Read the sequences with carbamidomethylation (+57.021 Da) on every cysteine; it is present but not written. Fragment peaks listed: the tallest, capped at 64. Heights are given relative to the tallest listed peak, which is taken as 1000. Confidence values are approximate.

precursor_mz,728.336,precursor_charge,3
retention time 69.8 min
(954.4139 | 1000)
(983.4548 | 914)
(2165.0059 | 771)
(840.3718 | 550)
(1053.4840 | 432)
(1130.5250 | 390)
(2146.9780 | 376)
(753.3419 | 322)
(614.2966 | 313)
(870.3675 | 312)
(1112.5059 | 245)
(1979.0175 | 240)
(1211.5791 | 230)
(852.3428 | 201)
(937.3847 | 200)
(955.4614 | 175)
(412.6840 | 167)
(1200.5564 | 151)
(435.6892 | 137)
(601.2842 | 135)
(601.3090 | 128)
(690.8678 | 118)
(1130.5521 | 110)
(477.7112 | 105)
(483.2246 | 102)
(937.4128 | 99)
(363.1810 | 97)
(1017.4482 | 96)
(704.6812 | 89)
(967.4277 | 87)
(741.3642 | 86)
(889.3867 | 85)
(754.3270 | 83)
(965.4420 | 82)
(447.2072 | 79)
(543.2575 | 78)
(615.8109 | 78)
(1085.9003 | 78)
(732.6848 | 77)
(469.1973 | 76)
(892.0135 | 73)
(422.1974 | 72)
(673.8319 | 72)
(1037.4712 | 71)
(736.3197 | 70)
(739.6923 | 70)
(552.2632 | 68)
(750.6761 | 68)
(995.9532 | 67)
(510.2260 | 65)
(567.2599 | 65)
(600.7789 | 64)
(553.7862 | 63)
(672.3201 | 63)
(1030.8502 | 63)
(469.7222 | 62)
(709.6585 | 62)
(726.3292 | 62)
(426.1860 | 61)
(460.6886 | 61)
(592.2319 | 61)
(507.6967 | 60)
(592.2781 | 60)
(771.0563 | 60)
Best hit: QINDHDFIFVNSFNEESK
Assignment confidence: 0.90
Other candidates: n/a
Calculated mass: 2181.9967 Da
Bonds covered: 6 of 17
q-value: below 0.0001
Residues the ladder does not order: Q1-F7, F13-K18
Annotation:
(954.4139 | 1000) [y8]
(983.4548 | 914) [b8]
(2165.0059 | 771) [none]
(840.3718 | 550) [y7]
(1053.4840 | 432) [y9]
(1130.5250 | 390) [b9]
(2146.9780 | 376) [none]
(753.3419 | 322) [y6]
(614.2966 | 313) [none]
(870.3675 | 312) [b7]
(1112.5059 | 245) [b9-18]
(1979.0175 | 240) [none]
(1211.5791 | 230) [b10-18]
(852.3428 | 201) [none]
(937.3847 | 200) [y8-17]
(955.4614 | 175) [a8]
(412.6840 | 167) [none]
(1200.5564 | 151) [y10]
(435.6892 | 137) [b7^2]
(601.2842 | 135) [none]
(601.3090 | 128) [none]
(690.8678 | 118) [none]
(1130.5521 | 110) [none]
(477.7112 | 105) [y8^2]
(483.2246 | 102) [b8-18^2]
(937.4128 | 99) [none]
(363.1810 | 97) [none]
(1017.4482 | 96) [none]
(704.6812 | 89) [none]
(967.4277 | 87) [none]
(741.3642 | 86) [none]
(889.3867 | 85) [none]
(754.3270 | 83) [none]
(965.4420 | 82) [b8-18]
(447.2072 | 79) [none]
(543.2575 | 78) [none]
(615.8109 | 78) [none]
(1085.9003 | 78) [none]
(732.6848 | 77) [none]
(469.1973 | 76) [y8-17^2]
(892.0135 | 73) [none]
(422.1974 | 72) [none]
(673.8319 | 72) [none]
(1037.4712 | 71) [none]
(736.3197 | 70) [y6-17]
(739.6923 | 70) [none]
(552.2632 | 68) [none]
(750.6761 | 68) [none]
(995.9532 | 67) [none]
(510.2260 | 65) [none]
(567.2599 | 65) [none]
(600.7789 | 64) [y10^2]
(553.7862 | 63) [none]
(672.3201 | 63) [b11^2]
(1030.8502 | 63) [none]
(469.7222 | 62) [none]
(709.6585 | 62) [none]
(726.3292 | 62) [none]
(426.1860 | 61) [none]
(460.6886 | 61) [none]
(592.2319 | 61) [none]
(507.6967 | 60) [none]
(592.2781 | 60) [none]
(771.0563 | 60) [none]

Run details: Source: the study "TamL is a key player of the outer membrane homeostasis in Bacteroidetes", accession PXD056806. The sample originates from Flavobacterium johnsoniae. Sample details: medium: CYE medium. Digestion: trypsin. Analysis was carried out on timsTOF Pro.